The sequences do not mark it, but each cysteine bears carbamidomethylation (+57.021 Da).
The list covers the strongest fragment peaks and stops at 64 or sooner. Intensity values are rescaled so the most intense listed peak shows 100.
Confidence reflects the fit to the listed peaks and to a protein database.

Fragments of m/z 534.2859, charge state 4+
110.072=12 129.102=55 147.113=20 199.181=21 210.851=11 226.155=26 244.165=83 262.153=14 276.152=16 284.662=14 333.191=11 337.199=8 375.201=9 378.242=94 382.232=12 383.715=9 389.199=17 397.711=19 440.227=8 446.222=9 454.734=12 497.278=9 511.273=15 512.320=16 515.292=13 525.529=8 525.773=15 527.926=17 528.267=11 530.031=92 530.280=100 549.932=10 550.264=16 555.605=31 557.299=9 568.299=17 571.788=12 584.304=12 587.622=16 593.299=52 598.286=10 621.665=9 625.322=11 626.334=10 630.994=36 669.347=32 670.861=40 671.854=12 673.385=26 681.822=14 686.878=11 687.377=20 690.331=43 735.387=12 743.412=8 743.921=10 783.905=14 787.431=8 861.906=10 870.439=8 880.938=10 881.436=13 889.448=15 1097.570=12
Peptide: KERGPPEGGLNEDERLLPK, probability 99%
Bond coverage: 13 of 18 | Protein match: Tyrosine-protein kinase ABL1 (ABL1, P00519) | Residues: 575-593 | Observed mass: 2133.114 Da | Residues the ladder does not order: R3-P5, E12-D13, E14-R15
Identified fragments: 129.102 = y1-H2O, 147.113 = y1, 226.155 = y2-H2O, 244.165 = y2, 276.152 = b5-NH3^2, 284.662 = b5^2, 333.191 = b6^2, 378.242 = y6^2, 389.199 = b7-NH3^2, 397.711 = b7^2, 440.227 = int. ERGP, 446.222 = b9-NH3^2, 454.734 = b9^2, 511.273 = b10^2, 512.320 = int. ERLL, 530.031 = precursor-NH3^4, 530.280 = precursor-NH3^4 M+1, 555.605 = b15^3, 557.299 = y9^2, 568.299 = b11^2, 593.299 = b16^3, 626.334 = y17^3, 630.994 = b17^3, 669.347 = y18^3, 670.861 = y12^2, 681.822 = b13-NH3^2, 690.331 = b13^2, 735.387 = y13^2, 783.905 = y14^2, 880.938 = b16-NH3^2, 881.436 = b16-NH3^2 M+1, 889.448 = b16^2

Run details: Organism(s): Homo sapiens. Digested with trypsin. MS/MS fragmentation: HCD.